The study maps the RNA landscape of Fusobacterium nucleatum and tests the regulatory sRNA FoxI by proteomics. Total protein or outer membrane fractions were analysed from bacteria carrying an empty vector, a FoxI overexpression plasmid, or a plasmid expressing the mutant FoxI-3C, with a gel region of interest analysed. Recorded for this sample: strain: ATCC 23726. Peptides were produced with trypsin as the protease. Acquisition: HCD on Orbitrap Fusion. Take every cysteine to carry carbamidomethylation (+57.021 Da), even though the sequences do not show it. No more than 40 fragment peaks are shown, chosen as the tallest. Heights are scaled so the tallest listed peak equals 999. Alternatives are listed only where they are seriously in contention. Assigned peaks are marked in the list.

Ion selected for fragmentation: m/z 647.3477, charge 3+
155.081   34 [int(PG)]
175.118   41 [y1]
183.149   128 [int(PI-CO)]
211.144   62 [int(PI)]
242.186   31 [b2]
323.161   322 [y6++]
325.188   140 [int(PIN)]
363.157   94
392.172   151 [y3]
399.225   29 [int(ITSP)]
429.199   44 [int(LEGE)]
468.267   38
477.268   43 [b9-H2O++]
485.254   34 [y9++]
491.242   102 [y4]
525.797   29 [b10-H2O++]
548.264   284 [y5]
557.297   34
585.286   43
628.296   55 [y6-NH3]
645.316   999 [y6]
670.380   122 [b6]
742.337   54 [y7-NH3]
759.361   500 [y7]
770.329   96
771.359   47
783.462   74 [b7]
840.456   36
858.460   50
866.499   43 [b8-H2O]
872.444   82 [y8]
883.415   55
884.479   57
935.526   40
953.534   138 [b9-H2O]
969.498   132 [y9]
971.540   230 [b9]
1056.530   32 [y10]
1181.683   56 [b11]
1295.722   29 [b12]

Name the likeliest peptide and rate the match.
1) IKLEGEITSPINPGVGCR, probability 0.99